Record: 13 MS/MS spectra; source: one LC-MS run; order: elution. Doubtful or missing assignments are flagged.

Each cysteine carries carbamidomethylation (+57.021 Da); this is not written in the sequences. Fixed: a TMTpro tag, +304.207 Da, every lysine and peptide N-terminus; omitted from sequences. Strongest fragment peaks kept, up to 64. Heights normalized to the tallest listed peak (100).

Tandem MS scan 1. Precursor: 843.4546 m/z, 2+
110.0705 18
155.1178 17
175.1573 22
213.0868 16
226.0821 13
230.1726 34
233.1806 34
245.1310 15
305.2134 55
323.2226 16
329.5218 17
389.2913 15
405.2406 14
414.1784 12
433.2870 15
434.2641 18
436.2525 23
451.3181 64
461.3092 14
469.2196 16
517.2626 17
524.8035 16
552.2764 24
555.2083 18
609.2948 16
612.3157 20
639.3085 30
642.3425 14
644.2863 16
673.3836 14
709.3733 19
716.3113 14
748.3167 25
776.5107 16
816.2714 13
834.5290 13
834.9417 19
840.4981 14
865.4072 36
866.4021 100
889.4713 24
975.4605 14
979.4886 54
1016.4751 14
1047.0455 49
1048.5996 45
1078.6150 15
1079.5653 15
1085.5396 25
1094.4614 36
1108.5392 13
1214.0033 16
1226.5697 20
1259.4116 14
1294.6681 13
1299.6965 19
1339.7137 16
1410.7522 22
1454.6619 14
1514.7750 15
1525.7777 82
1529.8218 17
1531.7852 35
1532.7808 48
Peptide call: SCSPELQQ(deam)K
Match confidence: less likely, 30%
Not ruled out: SCSPELQ(deam)QK, less likely, 10%; something unlisted, about even, 60%
The peaks do not settle the modification site.
Ion assignments, taking the likeliest candidate: 305.2134: intact tag, 451.3181: y1, 552.2764: b2, 639.3085: b3, 834.9417: precursor-NH3^2, 865.4072: b5, 1294.6681: y8

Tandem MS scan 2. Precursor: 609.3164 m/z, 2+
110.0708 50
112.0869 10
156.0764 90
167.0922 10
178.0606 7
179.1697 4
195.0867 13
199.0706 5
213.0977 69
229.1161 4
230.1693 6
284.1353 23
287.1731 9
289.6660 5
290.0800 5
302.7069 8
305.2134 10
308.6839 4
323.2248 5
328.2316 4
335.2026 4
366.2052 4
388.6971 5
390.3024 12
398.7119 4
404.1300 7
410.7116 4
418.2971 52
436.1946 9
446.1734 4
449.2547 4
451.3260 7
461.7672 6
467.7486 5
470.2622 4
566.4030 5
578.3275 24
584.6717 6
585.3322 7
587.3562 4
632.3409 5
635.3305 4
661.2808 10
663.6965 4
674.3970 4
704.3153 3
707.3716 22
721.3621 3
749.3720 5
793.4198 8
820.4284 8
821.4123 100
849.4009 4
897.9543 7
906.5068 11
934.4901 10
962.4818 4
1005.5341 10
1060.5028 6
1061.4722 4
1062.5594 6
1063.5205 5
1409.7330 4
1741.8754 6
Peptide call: LCENIAGH
Match confidence: almost certain, 99%
Not ruled out: none close
Elemental formula: C45[13C]7H85N13[15N]2O16S
Bonds covered: 7 of 7
Specificity: one end was not made by the enzyme
Ion assignments: 110.0708: imm(H), 156.0764: y1, 195.0867: y2-H2O, 213.0977: y2, 284.1353: y3, 290.0800: int CE, 305.2134: intact tag, 390.3024: a1, 418.2971: b1, 578.3275: b2, 707.3716: b3, 793.4198: a4, 821.4123: b4, 906.5068: a5, 934.4901: b5, 1005.5341: b6, 1062.5594: b7

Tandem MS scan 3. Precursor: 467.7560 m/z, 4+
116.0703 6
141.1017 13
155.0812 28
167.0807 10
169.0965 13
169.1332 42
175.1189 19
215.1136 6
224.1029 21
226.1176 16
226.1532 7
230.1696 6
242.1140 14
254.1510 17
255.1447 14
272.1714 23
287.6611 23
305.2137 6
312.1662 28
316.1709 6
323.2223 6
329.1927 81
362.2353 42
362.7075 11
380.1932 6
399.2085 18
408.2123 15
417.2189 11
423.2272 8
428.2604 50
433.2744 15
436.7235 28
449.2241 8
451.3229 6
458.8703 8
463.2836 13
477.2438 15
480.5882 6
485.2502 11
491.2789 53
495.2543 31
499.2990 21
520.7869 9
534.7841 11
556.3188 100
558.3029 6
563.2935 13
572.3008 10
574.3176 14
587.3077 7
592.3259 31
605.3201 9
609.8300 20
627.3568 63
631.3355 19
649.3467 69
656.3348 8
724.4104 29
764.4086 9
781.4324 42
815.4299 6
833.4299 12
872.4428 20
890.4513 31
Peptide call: GETGPSGPVGPAGAVGPR at M+1
Match confidence: almost certain, 99%
Not ruled out: none close
Elemental formula: C74[13C]7H132N22[15N]2O26
Bonds covered: 15 of 17
Ion assignments: 141.1017: int PA-CO, 155.0812: int GP, 169.0965: int PA, 175.1189: y1, 224.1029: int GPS-H2O, 226.1176: int GPA, 242.1140: int GPS, 254.1510: int GPV, 255.1447: y2-NH3, 272.1714: y2, 305.2137: intact tag, 312.1662: y3-NH3, 329.1927: y3, 362.2353: b1, 362.7075: y8^2, 428.2604: y4, 463.2836: a2, 491.2789: b2, 495.2543: int PSGPVG, 499.2990: y5, 556.3188: y6, 574.3176: b3-H2O, 592.3259: b3, 609.8300: y14^2, 627.3568: y7, 631.3355: b4-H2O, 649.3467: b4, 724.4104: y8, 764.4086: y9-NH3, 781.4324: y9, 833.4299: b6, 872.4428: b7-H2O, 890.4513: b7

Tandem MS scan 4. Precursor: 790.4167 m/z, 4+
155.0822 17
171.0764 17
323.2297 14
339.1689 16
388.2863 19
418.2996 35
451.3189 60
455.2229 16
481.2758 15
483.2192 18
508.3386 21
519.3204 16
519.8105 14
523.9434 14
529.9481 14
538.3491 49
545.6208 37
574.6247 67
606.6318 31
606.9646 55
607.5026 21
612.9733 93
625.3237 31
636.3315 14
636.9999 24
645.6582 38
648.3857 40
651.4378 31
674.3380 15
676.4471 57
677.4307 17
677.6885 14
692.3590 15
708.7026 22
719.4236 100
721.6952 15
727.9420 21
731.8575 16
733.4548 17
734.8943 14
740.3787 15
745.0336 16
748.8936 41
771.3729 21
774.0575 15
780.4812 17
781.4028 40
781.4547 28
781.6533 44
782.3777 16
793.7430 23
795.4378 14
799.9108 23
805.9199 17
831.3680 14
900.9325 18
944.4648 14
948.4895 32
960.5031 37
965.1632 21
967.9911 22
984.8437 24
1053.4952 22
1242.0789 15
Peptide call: KANDESNEHSDVIDSQELSK at M+1
Match confidence: highly likely, 90%
Not ruled out: none close
Elemental formula: C114[13C]21H220N30[15N]6O49
Bonds covered: 8 of 19
Ion assignments: 451.3189: y1, 519.3204: b4^2, 538.3491: y2, 645.6582: b12^3, 651.4378: y3, 721.6952: b14^3, 740.3787: b8-NH3^2, 748.8936: b8^2, 780.4812: y4, 944.4648: y14-NH3^2, 967.9911: b12^2

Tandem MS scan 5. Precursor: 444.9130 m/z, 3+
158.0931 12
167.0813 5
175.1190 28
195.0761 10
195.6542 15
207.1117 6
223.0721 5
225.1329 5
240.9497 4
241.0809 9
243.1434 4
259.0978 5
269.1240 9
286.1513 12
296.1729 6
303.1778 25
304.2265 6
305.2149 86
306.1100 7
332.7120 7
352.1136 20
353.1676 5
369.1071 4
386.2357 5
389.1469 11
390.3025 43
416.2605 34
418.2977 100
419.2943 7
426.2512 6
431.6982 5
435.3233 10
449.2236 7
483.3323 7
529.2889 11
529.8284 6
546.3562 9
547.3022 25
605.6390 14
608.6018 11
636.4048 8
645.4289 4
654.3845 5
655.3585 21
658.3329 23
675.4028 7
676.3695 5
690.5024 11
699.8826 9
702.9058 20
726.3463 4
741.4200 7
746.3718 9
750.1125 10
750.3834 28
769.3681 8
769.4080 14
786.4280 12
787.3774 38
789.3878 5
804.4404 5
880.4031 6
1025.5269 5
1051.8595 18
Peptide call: LQEE(-h2o)MLQR
Match confidence: highly likely, 90%
Not ruled out: none close
Elemental formula: C51[13C]7H98N14[15N]2O17S
Bonds covered: 7 of 7
Ion assignments: 158.0931: y1-NH3, 175.1190: y1, 223.0721: int EE(-h2o)-H2O, 241.0809: int EE(-h2o), 286.1513: y2-NH3, 303.1778: y2, 305.2149: intact tag, 390.3025: a1, 416.2605: y3, 418.2977: b1, 529.2889: y4-H2O, 546.3562: b2, 547.3022: y4, 658.3329: y5, 675.4028: b3, 769.3681: y6-H2O, 769.4080: b4-NH3, 786.4280: b4, 787.3774: y6

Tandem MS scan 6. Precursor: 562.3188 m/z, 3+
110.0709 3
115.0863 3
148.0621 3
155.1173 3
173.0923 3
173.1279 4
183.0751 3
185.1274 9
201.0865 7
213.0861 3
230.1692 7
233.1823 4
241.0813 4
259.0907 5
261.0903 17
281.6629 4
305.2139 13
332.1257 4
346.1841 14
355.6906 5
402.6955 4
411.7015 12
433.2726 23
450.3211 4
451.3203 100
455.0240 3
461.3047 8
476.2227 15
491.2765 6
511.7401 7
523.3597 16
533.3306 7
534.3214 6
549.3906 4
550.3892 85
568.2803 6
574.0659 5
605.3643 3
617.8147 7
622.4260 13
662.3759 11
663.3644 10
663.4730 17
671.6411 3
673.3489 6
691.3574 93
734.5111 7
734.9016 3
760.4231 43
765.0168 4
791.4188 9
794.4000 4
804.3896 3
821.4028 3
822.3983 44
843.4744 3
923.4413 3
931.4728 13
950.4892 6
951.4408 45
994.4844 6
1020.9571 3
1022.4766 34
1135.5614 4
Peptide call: QEEMEALVK
Match confidence: almost certain, 99%
Not ruled out: none close
Elemental formula: C61[13C]14H127N13[15N]4O23S
Bonds covered: 7 of 8
Specificity: one end was not made by the enzyme
Ion assignments: 173.0923: int EA-CO, 183.0751: int EA-H2O, 185.1274: int AL, 201.0865: int EA, 241.0813: int EE-H2O, 259.0907: int EE, 261.0903: int EM, 305.2139: intact tag, 332.1257: int MEA, 433.2726: b1, 451.3203: y1, 534.3214: a2, 550.3892: y2, 663.3644: a3, 663.4730: y3, 673.3489: b3-H2O, 691.3574: b3, 734.5111: y4, 794.4000: a4, 804.3896: b4-H2O, 822.3983: b4, 923.4413: a5, 951.4408: b5, 994.4844: a6, 1022.4766: b6, 1135.5614: b7

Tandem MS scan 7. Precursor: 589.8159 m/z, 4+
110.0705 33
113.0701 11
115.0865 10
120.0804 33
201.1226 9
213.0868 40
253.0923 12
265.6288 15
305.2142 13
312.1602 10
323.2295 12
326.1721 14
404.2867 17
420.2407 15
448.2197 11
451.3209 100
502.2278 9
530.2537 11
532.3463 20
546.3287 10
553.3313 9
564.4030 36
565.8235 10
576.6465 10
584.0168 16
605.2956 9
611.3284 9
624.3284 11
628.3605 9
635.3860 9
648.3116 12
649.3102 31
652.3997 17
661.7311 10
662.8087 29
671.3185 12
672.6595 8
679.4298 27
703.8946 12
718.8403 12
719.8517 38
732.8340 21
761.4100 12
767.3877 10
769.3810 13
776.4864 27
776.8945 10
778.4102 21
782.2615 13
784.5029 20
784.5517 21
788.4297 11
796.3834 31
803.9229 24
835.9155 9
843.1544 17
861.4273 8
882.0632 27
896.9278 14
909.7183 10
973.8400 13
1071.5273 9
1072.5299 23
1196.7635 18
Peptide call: DNDFIYHDRVPDLK at M+1
Match confidence: highly likely, 90%
Not ruled out: none close
Elemental formula: C94[13C]14H165N23[15N]4O31
Bonds covered: 10 of 13
Ion assignments: 110.0705: imm(H), 120.0804: imm(F), 305.2142: intact tag, 326.1721: int PDL, 420.2407: b1, 451.3209: y1, 564.4030: y2, 605.2956: b7^2, 649.3102: b3, 662.8087: b8^2, 679.4298: y3, 776.4864: y4, 796.3834: b4, 1072.5299: b6

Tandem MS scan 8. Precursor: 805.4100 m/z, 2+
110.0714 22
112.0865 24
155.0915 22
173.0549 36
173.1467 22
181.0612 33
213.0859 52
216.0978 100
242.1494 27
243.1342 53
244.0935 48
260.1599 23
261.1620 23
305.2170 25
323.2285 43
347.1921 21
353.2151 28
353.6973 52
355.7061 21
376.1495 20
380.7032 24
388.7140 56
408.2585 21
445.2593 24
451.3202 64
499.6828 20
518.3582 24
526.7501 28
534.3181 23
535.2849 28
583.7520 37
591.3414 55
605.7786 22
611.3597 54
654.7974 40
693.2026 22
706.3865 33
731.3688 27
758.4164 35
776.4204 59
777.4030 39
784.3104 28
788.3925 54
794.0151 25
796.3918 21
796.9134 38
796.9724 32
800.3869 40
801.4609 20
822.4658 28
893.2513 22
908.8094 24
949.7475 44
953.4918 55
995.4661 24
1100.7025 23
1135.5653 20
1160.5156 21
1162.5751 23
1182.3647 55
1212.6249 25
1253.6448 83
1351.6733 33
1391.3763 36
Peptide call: GTAGNALMDGASQL
Match confidence: more likely than not, 80%
Not ruled out: something unlisted, less likely, 20%
Ion assignments: 242.1494: y2-H2O, 243.1342: y2-NH3, 260.1599: y2, 347.1921: y3, 534.3181: b3, 591.3414: b4, 758.4164: b6-H2O, 776.4204: b6, 1135.5653: b9

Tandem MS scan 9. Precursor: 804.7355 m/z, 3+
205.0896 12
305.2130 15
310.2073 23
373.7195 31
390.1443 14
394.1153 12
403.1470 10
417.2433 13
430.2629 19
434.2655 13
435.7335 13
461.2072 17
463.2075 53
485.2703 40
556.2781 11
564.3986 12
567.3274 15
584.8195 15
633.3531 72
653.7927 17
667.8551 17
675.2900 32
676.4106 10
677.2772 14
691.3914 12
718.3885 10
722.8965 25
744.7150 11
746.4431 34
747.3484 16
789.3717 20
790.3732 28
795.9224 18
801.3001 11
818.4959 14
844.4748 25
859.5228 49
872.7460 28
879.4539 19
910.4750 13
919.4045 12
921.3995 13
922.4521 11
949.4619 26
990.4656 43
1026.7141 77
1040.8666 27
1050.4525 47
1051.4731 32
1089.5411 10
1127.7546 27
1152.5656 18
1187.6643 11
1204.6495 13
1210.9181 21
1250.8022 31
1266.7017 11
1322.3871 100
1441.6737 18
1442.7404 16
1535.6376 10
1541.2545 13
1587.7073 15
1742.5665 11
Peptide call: QAEILQ(deam)ESRMMIPDCQR at M+2
Match confidence: more likely than not, 70%
Not ruled out: something unlisted, less likely, 30%
Ion assignments: 305.2130: intact tag, 463.2075: y3, 633.3531: b3, 675.2900: y5, 746.4431: b4, 859.5228: b5, 919.4045: y7, 1050.4525: y8, 1204.6495: b8

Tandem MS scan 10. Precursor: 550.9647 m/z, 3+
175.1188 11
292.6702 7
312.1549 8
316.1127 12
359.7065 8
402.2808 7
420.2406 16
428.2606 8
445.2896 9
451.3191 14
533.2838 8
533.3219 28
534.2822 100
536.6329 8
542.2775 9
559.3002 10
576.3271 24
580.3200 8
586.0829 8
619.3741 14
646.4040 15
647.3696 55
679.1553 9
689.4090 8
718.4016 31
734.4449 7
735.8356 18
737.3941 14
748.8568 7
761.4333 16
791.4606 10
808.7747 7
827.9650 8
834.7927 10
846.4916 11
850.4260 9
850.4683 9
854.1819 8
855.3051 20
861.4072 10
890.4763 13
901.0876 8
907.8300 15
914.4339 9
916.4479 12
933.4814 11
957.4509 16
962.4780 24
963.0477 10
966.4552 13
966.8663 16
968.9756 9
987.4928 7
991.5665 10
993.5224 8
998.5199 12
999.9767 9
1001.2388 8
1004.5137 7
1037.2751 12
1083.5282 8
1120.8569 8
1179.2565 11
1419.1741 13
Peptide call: DNLAEDIMR(cit)LR
Match confidence: highly likely, 90%
Not ruled out: none close
Elemental formula: C63[13C]7H120N18[15N]2O23S
Bonds covered: 8 of 10
Ion assignments: 175.1188: y1, 316.1127: int AED, 420.2406: b1, 428.2606: y3-NH3, 445.2896: y3, 534.2822: b2, 559.3002: y9^2, 576.3271: y4, 619.3741: a3, 647.3696: b3, 689.4090: y5, 718.4016: b4, 916.4479: y7-NH3, 933.4814: y7, 962.4780: b6, 987.4928: y8-NH3, 1004.5137: y8

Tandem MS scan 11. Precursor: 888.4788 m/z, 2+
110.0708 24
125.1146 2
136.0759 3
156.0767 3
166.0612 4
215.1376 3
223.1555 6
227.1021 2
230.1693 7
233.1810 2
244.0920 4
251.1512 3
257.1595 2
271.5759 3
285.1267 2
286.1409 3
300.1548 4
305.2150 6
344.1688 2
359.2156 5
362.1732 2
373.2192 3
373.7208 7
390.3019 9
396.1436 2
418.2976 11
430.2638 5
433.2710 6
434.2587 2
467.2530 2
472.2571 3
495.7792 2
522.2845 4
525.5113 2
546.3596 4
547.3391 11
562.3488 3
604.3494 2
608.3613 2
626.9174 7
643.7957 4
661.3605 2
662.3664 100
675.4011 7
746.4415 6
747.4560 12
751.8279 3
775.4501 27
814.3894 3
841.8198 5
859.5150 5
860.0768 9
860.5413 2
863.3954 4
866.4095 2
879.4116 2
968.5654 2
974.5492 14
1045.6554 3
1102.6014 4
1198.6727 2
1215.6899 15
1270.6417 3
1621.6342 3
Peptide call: QLEAIDQLHLEY
Match confidence: almost certain, 99%
Not ruled out: none close
Elemental formula: C74[13C]7H127N17[15N]2O25
Bonds covered: 8 of 11
Specificity: one end was not made by the enzyme
Ion assignments: 110.0708: imm(H), 136.0759: imm(Y), 300.1548: int AID, 305.2150: intact tag, 433.2710: b1, 546.3596: b2, 675.4011: b3, 746.4415: b4, 859.5150: b5, 974.5492: b6, 1102.6014: b7, 1198.6727: b8-NH3, 1215.6899: b8

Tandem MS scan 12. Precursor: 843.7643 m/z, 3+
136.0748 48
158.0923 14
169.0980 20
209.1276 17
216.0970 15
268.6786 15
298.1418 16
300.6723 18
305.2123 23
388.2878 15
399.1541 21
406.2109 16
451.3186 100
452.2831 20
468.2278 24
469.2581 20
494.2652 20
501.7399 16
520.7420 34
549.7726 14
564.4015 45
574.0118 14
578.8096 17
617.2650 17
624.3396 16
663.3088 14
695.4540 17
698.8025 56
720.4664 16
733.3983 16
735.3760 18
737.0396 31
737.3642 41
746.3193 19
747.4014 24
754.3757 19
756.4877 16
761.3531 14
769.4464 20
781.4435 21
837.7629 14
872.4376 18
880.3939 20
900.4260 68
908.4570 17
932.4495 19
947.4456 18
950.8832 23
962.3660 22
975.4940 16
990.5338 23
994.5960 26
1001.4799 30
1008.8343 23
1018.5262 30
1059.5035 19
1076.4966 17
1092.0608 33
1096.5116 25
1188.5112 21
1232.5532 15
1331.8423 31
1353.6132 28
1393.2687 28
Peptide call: DSTEYTGPESYVAEMIK at M+1
Match confidence: highly likely, 90%
Not ruled out: none close
Elemental formula: C99[13C]14H176N20[15N]4O38S
Bonds covered: 7 of 16
Ion assignments: 136.0748: imm(Y), 305.2123: intact tag, 451.3186: y1, 564.4015: y2, 695.4540: y3, 737.3642: b4, 837.7629: precursor-NH3^3, 872.4376: a5, 900.4260: b5, 994.5960: y6, 1001.4799: b6, 1353.6132: b10-H2O

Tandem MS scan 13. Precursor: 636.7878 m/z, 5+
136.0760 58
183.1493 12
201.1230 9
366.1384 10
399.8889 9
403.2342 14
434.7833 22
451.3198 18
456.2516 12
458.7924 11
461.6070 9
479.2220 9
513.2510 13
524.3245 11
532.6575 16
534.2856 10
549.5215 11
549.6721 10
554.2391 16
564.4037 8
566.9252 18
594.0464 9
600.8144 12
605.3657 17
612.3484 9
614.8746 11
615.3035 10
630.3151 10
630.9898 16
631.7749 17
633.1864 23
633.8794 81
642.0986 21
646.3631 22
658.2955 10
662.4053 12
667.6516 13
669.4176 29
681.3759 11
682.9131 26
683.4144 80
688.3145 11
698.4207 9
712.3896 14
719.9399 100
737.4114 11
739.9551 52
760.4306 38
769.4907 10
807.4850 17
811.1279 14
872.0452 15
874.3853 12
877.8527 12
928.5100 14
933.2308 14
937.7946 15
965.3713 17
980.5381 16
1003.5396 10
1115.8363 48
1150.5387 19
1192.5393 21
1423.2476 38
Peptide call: MKPLMGVIYVPLTDKEK at M+1
Match confidence: almost certain, 99%
Not ruled out: none close
Elemental formula: C122[13C]28H252N24[15N]8O36S2
Bonds covered: 8 of 16
Ion assignments: 136.0760: imm(Y), 434.7833: b2^2, 451.3198: y1, 605.3657: b5^2, 614.8746: y5^2, 633.1864: precursor-NH3^5, 633.8794: b6^2, 662.4053: y6-H2O^2, 683.4144: b7^2, 719.9399: y7^2, 739.9551: b8^2

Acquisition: organism=Homo sapiens. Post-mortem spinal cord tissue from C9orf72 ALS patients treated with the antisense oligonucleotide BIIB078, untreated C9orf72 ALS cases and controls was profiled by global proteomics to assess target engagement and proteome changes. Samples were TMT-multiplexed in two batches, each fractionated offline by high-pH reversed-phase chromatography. Sample details: run type: fraction series; material: spinal cord tissue; extract: high-pH reversed-phase peptide fraction; fraction: 60. The digestion used trypsin. The spectra come from Orbitrap Astral, and fragmentation was by HCD.